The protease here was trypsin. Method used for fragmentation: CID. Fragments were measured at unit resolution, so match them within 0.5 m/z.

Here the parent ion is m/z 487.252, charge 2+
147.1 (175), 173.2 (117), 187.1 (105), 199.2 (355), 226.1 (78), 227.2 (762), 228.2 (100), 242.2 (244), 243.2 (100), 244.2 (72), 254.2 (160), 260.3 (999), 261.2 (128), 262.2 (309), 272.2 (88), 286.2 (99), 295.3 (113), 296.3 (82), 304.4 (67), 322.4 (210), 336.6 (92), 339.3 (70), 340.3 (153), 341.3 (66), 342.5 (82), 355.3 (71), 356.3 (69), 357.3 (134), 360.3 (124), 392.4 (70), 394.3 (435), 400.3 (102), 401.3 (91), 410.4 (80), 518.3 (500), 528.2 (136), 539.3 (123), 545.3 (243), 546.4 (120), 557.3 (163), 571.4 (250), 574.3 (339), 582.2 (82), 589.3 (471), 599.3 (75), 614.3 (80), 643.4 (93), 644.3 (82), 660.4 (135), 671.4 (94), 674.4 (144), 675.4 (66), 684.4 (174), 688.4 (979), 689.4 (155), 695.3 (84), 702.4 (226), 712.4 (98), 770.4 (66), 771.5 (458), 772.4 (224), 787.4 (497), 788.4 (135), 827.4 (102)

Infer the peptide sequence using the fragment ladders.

At charge 2+, a precursor m/z of 487.252 gives a neutral mass of 972.489 Da.

Reading from the C-terminal end, the y series starts at water plus a proton (19.018):
y1 147.1: +128.1 = K/Q
y2 262.2: +115.1 = D
y? 574.3: +312.1 = a mass that would fit R + R
y? 688.4: +114.1 = N
y? 787.4: +99.0 = V
Gap between the last y ion and the whole peptide (MH+): 186.1 = a gap that may be W, or A + D, or E + G, or S + V (this step gives no order)

From a start of one proton (1.007), the b ions read from the N-terminal end:
b? 187.1: +186.1 = a gap that may be W, or A + D, or E + G, or S + V (this step gives no order)
b? 286.2: +99.1 = V
b? 400.3: +114.1 = N
b? 528.2: +127.9 = K/Q
b? 599.3: +71.1 = A
b? 712.4: +113.1 = L/I
b? 827.4: +115.0 = D
Remaining mass between the last b ion and MH+ - H2O: 128.1 = K/Q

That gives [186.1]VN(K/Q)ALD(K/Q); these steps do not settle the rest. Any L could be I.

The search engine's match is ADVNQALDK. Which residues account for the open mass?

AD accounts for the 186.1 gap (calc. 186.064).
Calculated mass 972.488 Da; observed 972.489 Da.

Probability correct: 99%
Ion assignments: y1+ (147.1), y2+ (262.2), y5+ (574.3), y6+ (688.4), y7+ (787.4), y7++ (394.3), b2+ (187.1), b3+ (286.2), b4+ (400.3), b5+ (528.2), b6+ (599.3), b7+ (712.4), b8+ (827.4), y5-NH3+ (557.3), y7-NH3+ (770.4), b6-NH3+ (582.2), b7-NH3+ (695.3), a7+ (684.4), y6+ 13C (689.4), y7+ 13C (788.4)